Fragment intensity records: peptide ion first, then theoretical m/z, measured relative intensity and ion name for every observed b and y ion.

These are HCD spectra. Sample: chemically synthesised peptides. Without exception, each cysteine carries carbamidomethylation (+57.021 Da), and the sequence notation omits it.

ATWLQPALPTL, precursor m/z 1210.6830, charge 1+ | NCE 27
233.150 1 y2
330.202 56 y3
359.171 22 b3
443.286 12 y4
472.255 31 b4
600.314 29 b5
611.376 100 y6
697.367 4 b6
739.435 10 y7
768.404 21 b7
881.488 56 b8
1079.588 3 b10

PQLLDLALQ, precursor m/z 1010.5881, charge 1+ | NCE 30
226.119 85 b2
260.160 15 y2
339.203 96 b3
452.287 46 b4
567.314 100 b5
680.398 27 b6
751.435 44 b7
864.519 11 b8

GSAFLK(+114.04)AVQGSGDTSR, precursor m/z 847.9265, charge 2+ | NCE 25
175.119 5 y1
216.098 3 b3
262.151 6 y2
363.166 8 b4
363.199 9 y3
476.250 22 b5
478.226 6 y4
535.247 16 y5
610.305 25 y11++
622.279 12 y6
666.847 29 y12++
679.301 76 y7
718.388 48 b6
740.381 27 y13++
775.900 15 y14++
789.425 28 b7
807.359 69 y8
819.416 9 y15++
888.494 37 b8
906.428 60 y9
977.465 100 y10
1016.552 29 b9
1073.574 5 b10
1160.606 6 b11
1219.603 54 y11
1332.687 19 y12
1479.755 3 y13

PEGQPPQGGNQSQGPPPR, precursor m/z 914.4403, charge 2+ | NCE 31
227.103 5 b2
284.124 3 b3
369.224 1 y3
412.183 13 b4
466.277 3 y4
509.235 3 b5
523.299 3 y5
660.326 7 y13++
708.853 100 y14++
734.347 2 b7
738.389 2 y7
801.393 1 y16++
866.448 1 y8
1037.512 2 y10
1094.534 7 y11
1222.592 2 y12
1319.645 10 y13
1416.698 26 y14

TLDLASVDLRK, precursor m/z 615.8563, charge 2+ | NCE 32
147.113 3 y1
215.139 45 b2
303.214 4 y2
330.166 100 b3
359.216 2 y6++
394.735 7 y7++
416.298 51 y3
443.250 8 b4
451.277 10 y8++
508.790 19 y9++
514.287 4 b5
531.325 14 y4
565.332 6 y10++
630.393 12 y5
717.425 57 y6
788.462 64 y7
901.547 24 y8
1016.573 59 y9

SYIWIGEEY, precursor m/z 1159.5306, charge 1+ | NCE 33
182.081 6 y1
251.103 64 b2
311.124 6 y2
364.187 100 b3
497.188 5 y4
550.266 71 b4
610.272 9 y5
663.350 15 b5
720.372 6 b6
796.351 5 y6
849.414 3 b7
978.457 1 b8

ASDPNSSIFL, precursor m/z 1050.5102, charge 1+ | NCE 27
274.103 3 b3
279.170 6 y2
371.156 2 b4
485.199 11 b5
572.231 32 b6
659.263 61 b7
772.347 100 b8
777.414 45 y7
892.441 3 y8
919.416 39 b9